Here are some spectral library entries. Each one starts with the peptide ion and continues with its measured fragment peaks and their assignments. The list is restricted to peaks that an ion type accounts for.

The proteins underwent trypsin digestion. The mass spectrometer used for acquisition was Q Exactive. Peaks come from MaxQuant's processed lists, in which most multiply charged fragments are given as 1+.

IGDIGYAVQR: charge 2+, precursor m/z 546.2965
136.08	15	immonium Y
143.12	10	a2
171.11	21	b2
175.12	19	y1
221.09	4	GY internal
235.11	8	YA internal
258.14	7	a3
286.14	66	b3
292.13	5	GYA internal
343.16	4	GDIG internal
402.24	7	y3
473.28	16	y4
636.34	22	y5
693.37	100	y6
806.45	27	y7
921.47	15	y8
978.49	37	y9
Certainty: confident, 99%

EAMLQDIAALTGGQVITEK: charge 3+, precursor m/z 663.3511
101.07	20	immonium Q
102.05	32	a1
104.05	25	immonium M
129.10	36	y1-H2O
130.09	19	y1-NH3
147.11	46	y1
159.08	17	TG internal
173.09	18	a2
185.16	29	VI-CO internal
186.09	14	GQ internal
187.14	18	LT-CO internal
197.13	14	LT-H2O internal
201.09	34	b2
213.16	16	VI internal
215.14	15	LT internal
242.15	15	LQ internal
243.11	16	GGQ internal
258.14	15	y2-H2O
314.12	16	b3-H2O
332.13	18	b3
357.18	17	LQD internal
377.20	37	y3
490.28	28	y4
589.35	17	y5
688.29	16	b6
774.43	22	y7
831.46	100	y8
885.47	13	y17-H2O++
932.49	65	y9
Certainty: confident, 99%

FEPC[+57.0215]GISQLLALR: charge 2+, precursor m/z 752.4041
102.06	3	immonium E
120.08	50	immonium F
133.04	3	immonium C(cam)
173.13	19	IS-CO internal
175.12	15	y1
201.12	6	IS internal
218.06	4	C[+57.0215]G internal
230.10	21	PC[+57.0215]-CO internal
249.12	24	a2
258.09	36	PC[+57.0215] internal
277.12	15	b2
288.20	7	y2
315.11	22	PC[+57.0215]G internal
331.14	4	C[+57.0215]GI internal
359.24	18	y3
428.20	11	PC[+57.0215]GI internal
472.32	13	y4
556.81	4	y10-H2O++
565.82	8	y10++
585.41	11	y5
713.47	4	y6
800.50	61	y7
970.60	58	y9
1130.63	28	y10
1227.68	100	y11
Certainty: confident, 99%

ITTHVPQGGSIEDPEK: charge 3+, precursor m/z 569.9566
110.07	29	immonium H
129.10	15	y1-H2O
130.09	15	y1-NH3
147.11	26	y1
187.14	18	a2
209.14	11	HV-CO internal
215.14	11	b2
227.10	20	PE internal
237.13	11	HV internal
239.11	25	TH internal
258.15	11	y2-H2O
322.15	11	TTH-H2O internal
338.18	33	THV internal
340.16	48	TTH internal
373.21	100	y3
439.23	23	TTHV internal
453.24	21	b4
488.23	11	y4
524.32	11	a5
552.32	39	b5
617.28	31	y5
730.35	13	y6
931.43	26	y9
1156.55	16	y11
Certainty: confident, 99%